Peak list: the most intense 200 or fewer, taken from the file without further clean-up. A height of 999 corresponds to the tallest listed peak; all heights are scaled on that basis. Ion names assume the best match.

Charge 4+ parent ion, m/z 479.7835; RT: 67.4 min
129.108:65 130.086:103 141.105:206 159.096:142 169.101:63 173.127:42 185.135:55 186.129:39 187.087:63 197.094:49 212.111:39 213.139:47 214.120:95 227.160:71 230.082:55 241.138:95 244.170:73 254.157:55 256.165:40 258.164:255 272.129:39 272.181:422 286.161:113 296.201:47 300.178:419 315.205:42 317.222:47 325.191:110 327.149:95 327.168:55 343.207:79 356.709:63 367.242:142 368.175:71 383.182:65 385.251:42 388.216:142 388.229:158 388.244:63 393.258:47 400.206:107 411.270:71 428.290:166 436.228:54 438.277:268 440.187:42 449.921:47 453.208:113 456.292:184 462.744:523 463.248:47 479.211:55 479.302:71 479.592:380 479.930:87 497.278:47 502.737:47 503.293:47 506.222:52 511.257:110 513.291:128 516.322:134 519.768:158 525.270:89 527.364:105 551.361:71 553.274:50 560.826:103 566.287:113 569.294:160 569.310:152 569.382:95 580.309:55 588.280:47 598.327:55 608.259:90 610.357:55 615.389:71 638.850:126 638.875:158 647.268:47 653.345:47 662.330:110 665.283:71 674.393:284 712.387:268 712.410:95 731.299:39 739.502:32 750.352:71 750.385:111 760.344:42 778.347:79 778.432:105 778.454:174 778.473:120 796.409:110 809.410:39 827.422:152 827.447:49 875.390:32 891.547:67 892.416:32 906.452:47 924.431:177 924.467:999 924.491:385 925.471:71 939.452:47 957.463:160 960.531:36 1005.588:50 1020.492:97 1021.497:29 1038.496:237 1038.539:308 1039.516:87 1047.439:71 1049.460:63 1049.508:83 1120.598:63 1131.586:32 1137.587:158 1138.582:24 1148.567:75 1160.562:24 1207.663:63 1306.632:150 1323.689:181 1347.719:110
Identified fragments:
ion	m/z
y4	388.216
y5 +K	516.322
y6 +V	615.389
y7 +Y	778.454
y8 +I	891.547
y9 +N	1005.588
y9++	503.293
y10 +D	1120.598
y12++ +GV	638.850
y13 +A	1347.719
y13+++	449.921
b3 +LAA	256.165
b4 +S	343.207
b5 +I	456.292
b6 +L	569.382
y1-NH3	130.086
b4-H2O	325.191
b5-H2O	438.277
b6-H2O	551.361
b9-H2O	778.473
a4	315.205
a5	428.290
Candidates: {"LAASILAGVDNIYVKPGSK": "90%"}
Calculated monoisotopic mass: 1915.0779 Da; Share of listed intensity explained: 16%; Cleavages seen: 12 of 18; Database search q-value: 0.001; From protein: rRNA 2'-O-methyltransferase fibrillarin (CHLRE_02g077300v5, A8IA86); Location: 138-156; Organism: Chlamydomonas reinhardtii; Precursor neutral mass: 1915.105 Da

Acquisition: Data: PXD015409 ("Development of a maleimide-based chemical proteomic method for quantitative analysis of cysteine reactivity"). The sample was prepared from Chlamydomonas reinhardtii. The peptides come from proteins digested with trypsin. Which instrument? TripleTOF 5600.